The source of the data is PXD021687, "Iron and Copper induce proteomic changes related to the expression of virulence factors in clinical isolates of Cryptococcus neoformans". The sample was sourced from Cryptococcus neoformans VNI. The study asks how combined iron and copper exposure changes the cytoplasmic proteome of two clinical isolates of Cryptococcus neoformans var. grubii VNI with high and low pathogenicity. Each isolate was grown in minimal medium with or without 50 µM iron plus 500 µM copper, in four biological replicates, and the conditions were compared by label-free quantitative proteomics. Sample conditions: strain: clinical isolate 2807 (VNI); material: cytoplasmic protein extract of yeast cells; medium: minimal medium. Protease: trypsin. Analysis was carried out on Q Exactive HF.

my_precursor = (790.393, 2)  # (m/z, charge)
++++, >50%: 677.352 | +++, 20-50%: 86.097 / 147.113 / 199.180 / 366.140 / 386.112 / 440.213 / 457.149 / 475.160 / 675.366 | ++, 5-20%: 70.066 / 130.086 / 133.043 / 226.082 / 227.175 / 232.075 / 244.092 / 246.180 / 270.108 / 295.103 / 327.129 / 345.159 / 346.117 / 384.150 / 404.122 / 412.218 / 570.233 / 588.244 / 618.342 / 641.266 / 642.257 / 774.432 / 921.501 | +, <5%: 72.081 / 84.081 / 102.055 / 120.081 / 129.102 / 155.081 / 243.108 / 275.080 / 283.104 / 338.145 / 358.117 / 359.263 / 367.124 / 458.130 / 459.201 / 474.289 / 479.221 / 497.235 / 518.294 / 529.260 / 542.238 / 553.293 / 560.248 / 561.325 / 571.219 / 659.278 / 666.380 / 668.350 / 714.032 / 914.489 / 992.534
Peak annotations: imm(V) (72.081), imm(K-NH3) (84.081), imm(L/I) (86.097), a1 (102.055), imm(F) (120.081), y1-H2O (129.102), y1-NH3 (130.086), imm(C(cam)) (133.043), y1 (147.113), b2-H2O (226.082), int(C[Carbamidomethyl]A) (232.075), b2 (244.092), y2 (246.180), int(NC[Carbamidomethyl]) (275.080), int(C[Carbamidomethyl]AI) (345.159), int(NC[Carbamidomethyl]A) (346.117), y3 (359.263), b3-H2O (386.112), b3 (404.122), b4-H2O (457.149), b4-NH3 (458.130), int(NC[Carbamidomethyl]AI) (459.201), y4 (474.289), b4 (475.160), a5 (560.248), y5 (561.325), b5-H2O (570.233), b5-NH3 (571.219), b5 (588.244), y6 (618.342), b6-H2O (641.266), b6-NH3 (642.257), b6 (659.278), y7 (675.366), y8 (774.432), y9 (921.501), y10 (992.534)
Best match: ENC[Carbamidomethyl]AIAFVGGSDLVK (confidence 99%)
Modified residues: carbamidomethylation on C3
Formula: C68H110N18O23S
Matched intensity: 52%
Backbone bonds with an ion: 13 of 14
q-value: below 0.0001
From protein: Phosphomannomutase (CNAG_05351, J9VWB9)
Protein positions: 57-71
Taxon: Cryptococcus neoformans
Neutral mass: 1578.771 Da
Order taken from the database: E1-N2